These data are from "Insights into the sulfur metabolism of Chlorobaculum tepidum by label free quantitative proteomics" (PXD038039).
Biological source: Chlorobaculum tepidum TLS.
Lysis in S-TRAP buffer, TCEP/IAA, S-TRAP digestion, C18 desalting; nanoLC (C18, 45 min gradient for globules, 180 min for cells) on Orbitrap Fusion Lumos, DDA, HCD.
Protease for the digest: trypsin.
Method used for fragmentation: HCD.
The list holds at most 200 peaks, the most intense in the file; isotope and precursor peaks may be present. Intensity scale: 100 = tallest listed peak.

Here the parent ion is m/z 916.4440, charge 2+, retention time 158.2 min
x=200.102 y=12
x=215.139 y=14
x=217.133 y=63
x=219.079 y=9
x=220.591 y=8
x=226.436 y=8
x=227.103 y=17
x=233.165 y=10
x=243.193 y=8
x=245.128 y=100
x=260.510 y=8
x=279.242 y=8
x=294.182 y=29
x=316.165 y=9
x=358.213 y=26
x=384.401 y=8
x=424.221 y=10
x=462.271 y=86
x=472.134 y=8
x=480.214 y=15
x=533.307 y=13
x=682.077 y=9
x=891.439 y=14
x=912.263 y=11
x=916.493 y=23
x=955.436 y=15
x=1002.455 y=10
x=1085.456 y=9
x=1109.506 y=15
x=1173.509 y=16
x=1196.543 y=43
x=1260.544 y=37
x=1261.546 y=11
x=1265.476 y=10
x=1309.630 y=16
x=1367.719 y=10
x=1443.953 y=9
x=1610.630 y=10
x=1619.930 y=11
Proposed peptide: LTPFISSMGSM(ox)MAPAFK, 45%; alternatively LTPFISSMGSMM(ox)APAFK, 40%
From protein: Heat shock protein, Hsp20 family (CT1970, Q8KB28)
Residues: 22-38
Explained peaks (best match): 215.14 b2; 294.18 y2; 316.17 int PAF; 358.21 int PFI; 462.27 y4; 533.31 y5; 891.44 y9-CH4SO; 955.44 y9; 1109.51 y11-CH4SO; 1173.51 y11; 1196.54 y12-CH4SO; 1260.54 y12; 1261.55 y12 13C; 1309.63 y13-CH4SO